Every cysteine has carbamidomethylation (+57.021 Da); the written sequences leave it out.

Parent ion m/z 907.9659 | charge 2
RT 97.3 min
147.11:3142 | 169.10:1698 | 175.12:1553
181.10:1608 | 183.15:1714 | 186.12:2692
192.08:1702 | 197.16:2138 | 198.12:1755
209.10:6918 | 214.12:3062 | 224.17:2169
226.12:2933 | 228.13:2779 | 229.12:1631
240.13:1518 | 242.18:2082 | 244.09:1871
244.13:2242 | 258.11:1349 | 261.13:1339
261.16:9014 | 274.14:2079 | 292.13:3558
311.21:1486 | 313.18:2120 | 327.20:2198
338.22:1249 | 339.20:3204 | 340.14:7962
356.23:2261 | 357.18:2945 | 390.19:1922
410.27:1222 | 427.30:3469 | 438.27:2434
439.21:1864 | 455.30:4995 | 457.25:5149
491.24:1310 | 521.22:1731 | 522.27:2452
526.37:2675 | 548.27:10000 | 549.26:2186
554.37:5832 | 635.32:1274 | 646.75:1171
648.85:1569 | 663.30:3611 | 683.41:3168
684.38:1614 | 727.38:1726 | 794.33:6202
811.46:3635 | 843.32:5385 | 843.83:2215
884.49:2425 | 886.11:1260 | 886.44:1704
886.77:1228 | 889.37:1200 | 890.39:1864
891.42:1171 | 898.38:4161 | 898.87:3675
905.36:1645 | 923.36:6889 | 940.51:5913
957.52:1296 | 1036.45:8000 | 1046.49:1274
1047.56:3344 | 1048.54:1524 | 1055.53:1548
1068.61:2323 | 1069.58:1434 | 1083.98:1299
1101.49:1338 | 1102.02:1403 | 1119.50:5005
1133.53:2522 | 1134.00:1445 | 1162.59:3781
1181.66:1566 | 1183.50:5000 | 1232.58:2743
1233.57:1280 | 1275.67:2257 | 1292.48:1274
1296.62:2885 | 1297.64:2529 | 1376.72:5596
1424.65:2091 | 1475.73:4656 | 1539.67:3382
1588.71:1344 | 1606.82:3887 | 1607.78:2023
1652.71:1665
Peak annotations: y1 = 175.12; b2 = 209.10; b3 = 340.14; b4 = 439.21; y5 = 457.25; b6-H2O = 635.32; y7 = 684.38; y9 = 884.49; y10 = 1047.56; y11 = 1162.59; y12 = 1275.67; y13 = 1376.72; y15 = 1606.82
What it could be:
1. AHMVTLDYTVQVPGAGR | 99%
Modified residues: none
Explained intensity: 17%
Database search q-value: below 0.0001
Species: Rattus norvegicus
Observed mass: 1813.917 Da
Likely co-fragmented peptide: KLNVVEQEKIDQLM[Oxidation]IEMDGTENK (3+), giving y1 = 147.11; b2 = 242.18; y2 = 261.16; b3 = 356.23; b4 = 455.30; y5 = 548.27; b5 = 554.37; y6 = 663.30; b6 = 683.41; b7 = 811.46; b8 = 940.51; y9 = 1036.45; b9 = 1068.61; y10 = 1183.50; y13 = 1539.67

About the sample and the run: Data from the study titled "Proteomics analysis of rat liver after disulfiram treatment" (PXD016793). Species of origin: Rattus norvegicus. Conditions of this sample: strain: Sprague-Dawley; material: liver; treatment: disulfiram; dose: 100 mg/kg body weight; medium: standard diet; time: 12 weeks. Proteolytic enzyme: trypsin. The peptide ions were fragmented by HCD; the mass spectrometer was Q Exactive.